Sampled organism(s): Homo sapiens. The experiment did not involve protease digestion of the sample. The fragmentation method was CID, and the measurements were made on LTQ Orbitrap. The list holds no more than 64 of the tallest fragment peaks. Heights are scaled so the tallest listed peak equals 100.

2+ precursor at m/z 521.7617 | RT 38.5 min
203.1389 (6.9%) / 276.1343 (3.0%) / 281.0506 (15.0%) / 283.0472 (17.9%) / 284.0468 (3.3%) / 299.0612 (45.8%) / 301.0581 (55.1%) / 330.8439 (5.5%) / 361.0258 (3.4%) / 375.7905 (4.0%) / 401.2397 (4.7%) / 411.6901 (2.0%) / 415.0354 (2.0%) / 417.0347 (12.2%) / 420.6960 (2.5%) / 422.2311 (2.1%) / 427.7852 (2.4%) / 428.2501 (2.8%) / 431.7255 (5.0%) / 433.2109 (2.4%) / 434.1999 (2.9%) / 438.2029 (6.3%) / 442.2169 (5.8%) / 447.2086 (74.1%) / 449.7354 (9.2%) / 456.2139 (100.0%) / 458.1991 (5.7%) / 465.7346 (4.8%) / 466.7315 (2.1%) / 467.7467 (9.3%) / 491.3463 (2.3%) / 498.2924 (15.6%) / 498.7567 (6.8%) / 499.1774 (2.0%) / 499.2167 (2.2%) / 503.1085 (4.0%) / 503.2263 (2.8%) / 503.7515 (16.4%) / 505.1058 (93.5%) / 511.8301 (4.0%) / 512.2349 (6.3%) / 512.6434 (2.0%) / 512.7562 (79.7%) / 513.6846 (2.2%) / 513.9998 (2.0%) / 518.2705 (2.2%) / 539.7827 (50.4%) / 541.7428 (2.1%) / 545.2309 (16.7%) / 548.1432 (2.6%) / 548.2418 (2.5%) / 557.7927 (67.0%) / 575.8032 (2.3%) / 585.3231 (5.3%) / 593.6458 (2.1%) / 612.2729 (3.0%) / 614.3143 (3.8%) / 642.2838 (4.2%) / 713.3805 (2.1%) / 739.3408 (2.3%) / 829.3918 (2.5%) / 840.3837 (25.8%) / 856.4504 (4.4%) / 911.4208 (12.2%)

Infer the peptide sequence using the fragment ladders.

The neutral mass calculated from the precursor m/z 521.7617 and charge 2+ is 1041.509 Da.

From the C-terminus, the y series, with water plus one proton (19.018) as its origin:
y2 203.1389: +184.1211 = a gap that fits A + L/I (order open)
y4 401.2397: +198.1008 = a gap that fits P + T (order open)
y5 498.2924: +97.0527 = P
y6 585.3231: +87.0307 = S
y8 856.4504: +271.1273 = a gap that fits D + R (order open)
Whole peptide (MH+) minus the last y ion: 186.07 = a gap that fits W, or A + D, or E + G (order open)

Starting from a proton (1.007), the b series reads from the N-terminus:
b? 458.1991: +457.1918 = an unread stretch
b? 545.2309: +87.0318 = S
b? 642.2838: +97.0529 = P
b? 739.3408: +97.0570 = P
b? 840.3837: +101.0429 = T
b? 911.4208: +71.0371 = A
Gap from the last b ion to MH+ - H2O: 113.08 = L/I

These singly charged ions give only part of the sequence: [gap 186.07][gap 271.1273]SPPTAL. Each L may be isoleucine.

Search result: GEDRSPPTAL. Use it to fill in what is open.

GE weighs 186.064, for the gap of 186.07.
DR weighs 271.128, for the gap of 271.1273.
Calculated mass 1041.509 Da; observed 1041.509 Da.

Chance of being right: 99%
Marked peaks: 203.1389: y2 | 401.2397: y4 | 411.6901: b8-H2O^2+ | 420.6960: b8^2+ | 447.2086: b9-H2O^2+ | 456.2139: b9^2+ | 458.1991: b4 | 498.2924: y5 | 512.7562: precursor-H2O^2+ | 545.2309: b5 | 585.3231: y6 | 642.2838: b6 | 739.3408: b7 | 840.3837: b8 | 856.4504: y8 | 911.4208: b9